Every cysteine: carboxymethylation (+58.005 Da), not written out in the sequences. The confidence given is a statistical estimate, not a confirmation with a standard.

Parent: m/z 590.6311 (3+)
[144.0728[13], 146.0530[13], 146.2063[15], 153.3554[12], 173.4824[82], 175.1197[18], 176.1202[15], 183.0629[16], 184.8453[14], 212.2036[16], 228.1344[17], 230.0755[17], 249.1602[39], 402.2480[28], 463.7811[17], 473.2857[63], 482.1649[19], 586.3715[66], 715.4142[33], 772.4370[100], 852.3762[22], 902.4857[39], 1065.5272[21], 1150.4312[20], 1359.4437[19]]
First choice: LNDQLGNNEGELANLR
Conf.: 90%
Mods: none; Chemical formula: C72H120N24O28; Error: +0.6 ppm; Bonds covered: 7 of 15; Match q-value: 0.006; Measured neutral mass: 1768.871 Da; Order not fixed by the main ion series: L1-N2, D3-E9, N14-L15
Assignments:
m/z 175.1197: y1
m/z 402.2480: y3
m/z 473.2857: y4
m/z 586.3715: y5
m/z 715.4142: y6
m/z 772.4370: y7
m/z 228.1344: b2

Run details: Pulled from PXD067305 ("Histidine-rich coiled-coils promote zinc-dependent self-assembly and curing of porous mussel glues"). The sample was taken from Mytilus edulis. Enzyme: trypsin. What were the spectra measured on? Orbitrap Fusion.